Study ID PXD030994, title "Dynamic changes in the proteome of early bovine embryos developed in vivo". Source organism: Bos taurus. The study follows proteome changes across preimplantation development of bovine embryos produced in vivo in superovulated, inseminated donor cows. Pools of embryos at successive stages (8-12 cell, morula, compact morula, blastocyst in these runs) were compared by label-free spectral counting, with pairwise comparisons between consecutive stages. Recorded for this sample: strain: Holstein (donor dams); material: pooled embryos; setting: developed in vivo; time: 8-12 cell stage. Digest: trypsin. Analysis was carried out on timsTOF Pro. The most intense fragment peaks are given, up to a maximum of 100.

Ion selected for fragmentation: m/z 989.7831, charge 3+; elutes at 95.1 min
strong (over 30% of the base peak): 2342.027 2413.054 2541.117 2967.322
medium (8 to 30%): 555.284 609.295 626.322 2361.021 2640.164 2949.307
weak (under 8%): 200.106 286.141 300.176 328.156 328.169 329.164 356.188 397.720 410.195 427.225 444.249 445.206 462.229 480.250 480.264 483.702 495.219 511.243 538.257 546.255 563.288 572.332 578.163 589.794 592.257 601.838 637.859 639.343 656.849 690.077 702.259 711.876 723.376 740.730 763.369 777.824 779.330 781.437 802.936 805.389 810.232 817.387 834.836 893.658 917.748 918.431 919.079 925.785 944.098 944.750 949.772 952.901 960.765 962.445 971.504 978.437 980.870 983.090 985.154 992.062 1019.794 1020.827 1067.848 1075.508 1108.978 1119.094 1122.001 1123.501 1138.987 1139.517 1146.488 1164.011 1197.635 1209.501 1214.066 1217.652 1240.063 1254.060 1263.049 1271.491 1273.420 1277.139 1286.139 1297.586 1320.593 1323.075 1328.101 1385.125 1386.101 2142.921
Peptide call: AQQVQAPVELFSDWLM(+15.99)TGHAC(+57.02)EFMR 0.55 / AQQVQAPVELFSDWLMTGHAC(+57.02)EFM(+15.99)R 0.35
Too few site-determining ions to place the modification firmly.
From protein: Protein-arginine deiminase (PADI6, A0AAA9TGP5)
Position in protein: 456-480
Neutral mass: 2966.327 Da
Fragment ions for the leading candidate:
* 777.824 = y12++
* 2342.027 = y19+
* 2413.054 = y20+
* 2541.117 = y21+
* 2640.164 = y22+
* 1320.593 = y22++
* 328.156 = b3+
* 427.225 = b4+
* 555.284 = b5+
* 626.322 = b6+
* 723.376 = b7+
* 410.195 = b4-NH3+
* 538.257 = b5-NH3+
* 609.295 = b6-NH3+
* 1323.075 = b23-NH3++
* 2967.322 = prec+
* 356.188 = int QQV